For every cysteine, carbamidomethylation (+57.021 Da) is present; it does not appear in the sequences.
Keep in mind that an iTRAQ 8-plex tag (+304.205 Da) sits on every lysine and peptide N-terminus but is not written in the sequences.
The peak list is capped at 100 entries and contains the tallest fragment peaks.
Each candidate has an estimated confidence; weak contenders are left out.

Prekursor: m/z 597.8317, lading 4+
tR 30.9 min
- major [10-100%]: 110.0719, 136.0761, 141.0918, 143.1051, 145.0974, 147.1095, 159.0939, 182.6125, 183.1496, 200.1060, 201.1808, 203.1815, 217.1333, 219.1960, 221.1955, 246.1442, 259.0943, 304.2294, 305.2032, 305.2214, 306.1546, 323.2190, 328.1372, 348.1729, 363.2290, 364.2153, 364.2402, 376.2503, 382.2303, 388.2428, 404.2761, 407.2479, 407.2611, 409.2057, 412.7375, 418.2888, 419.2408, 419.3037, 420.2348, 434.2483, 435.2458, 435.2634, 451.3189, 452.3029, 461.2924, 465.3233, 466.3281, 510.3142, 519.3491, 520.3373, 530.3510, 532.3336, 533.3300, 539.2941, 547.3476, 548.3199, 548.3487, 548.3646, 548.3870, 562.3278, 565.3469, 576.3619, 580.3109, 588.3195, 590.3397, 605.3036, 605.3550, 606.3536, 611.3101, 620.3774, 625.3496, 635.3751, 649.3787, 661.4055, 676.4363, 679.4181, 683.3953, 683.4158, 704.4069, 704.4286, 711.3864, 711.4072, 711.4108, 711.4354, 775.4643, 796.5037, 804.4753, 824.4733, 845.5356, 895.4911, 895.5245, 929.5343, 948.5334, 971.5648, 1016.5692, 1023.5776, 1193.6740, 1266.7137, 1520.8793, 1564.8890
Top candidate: DAVINSSSPIQFEFPK selected as M+1
ID confidence: 0.35
Alternatives: ASALNYTIAGNIAN[Ammonia-loss]YLK (confidence 0.20)
The fragments do not clearly separate these candidates.
Neutral mass: 2387.298 Da (M+1 peak)
Peaks accounted for for the first candidate:
412.7375: y4^2
420.2348: b1
530.3510: y2-18
548.3646: y2
590.3397: b3
824.4733: y4

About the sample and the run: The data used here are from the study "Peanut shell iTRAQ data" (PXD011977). Sample: Arachis hypogaea. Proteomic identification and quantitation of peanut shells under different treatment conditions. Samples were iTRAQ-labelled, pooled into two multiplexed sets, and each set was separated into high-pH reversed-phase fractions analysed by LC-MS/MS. The sample: run type: fraction series; material: shell; extract: high-pH reversed-phase peptide fraction; itraq channels: mixed treatment conditions. Proteins were subjected to digestion with trypsin. The mass spectrometer was TripleTOF 5600.